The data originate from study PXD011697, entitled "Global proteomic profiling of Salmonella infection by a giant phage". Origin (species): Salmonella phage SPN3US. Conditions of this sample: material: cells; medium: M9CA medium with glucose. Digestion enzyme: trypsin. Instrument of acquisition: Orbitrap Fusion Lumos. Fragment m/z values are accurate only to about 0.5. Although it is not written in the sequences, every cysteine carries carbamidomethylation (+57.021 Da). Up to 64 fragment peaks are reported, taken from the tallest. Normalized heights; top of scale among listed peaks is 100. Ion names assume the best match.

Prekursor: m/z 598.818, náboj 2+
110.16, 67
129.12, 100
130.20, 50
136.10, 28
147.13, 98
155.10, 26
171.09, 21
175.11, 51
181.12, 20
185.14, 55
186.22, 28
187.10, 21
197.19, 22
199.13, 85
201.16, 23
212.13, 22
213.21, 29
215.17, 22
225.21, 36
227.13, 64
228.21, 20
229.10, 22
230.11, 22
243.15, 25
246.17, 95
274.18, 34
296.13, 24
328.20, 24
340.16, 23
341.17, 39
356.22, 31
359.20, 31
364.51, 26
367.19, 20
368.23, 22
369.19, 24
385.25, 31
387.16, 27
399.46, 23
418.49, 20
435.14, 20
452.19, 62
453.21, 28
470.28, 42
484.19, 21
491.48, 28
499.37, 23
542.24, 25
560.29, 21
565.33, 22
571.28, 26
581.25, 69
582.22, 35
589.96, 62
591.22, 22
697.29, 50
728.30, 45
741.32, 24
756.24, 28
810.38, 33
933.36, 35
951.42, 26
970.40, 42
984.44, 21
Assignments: y1 +K = 147.13 | y5 = 560.29 | y6 +H = 697.29 | y7 +I = 810.38 | b3 +ESG = 274.18 | b4 +L = 387.16 | b9 = 951.42 | y1-H2O = 129.12 | y2-NH3 = 229.10 | y5-H2O = 542.24 | b2-H2O = 199.13 | b4-H2O = 369.19 | y2 or a3 = 246.17 | precursor-H2O^2+ = 589.96 | imm H = 110.16
Ranking: {"ESGLIHQADVK": "99%"}
Theoretical neutral mass: 1195.6197 Da | Share of listed intensity explained: 34% | Backbone bonds with an ion: 6 of 10 | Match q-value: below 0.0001 | Observed mass: 1195.621 Da | Order taken from the database: E1-G3, Q7-D9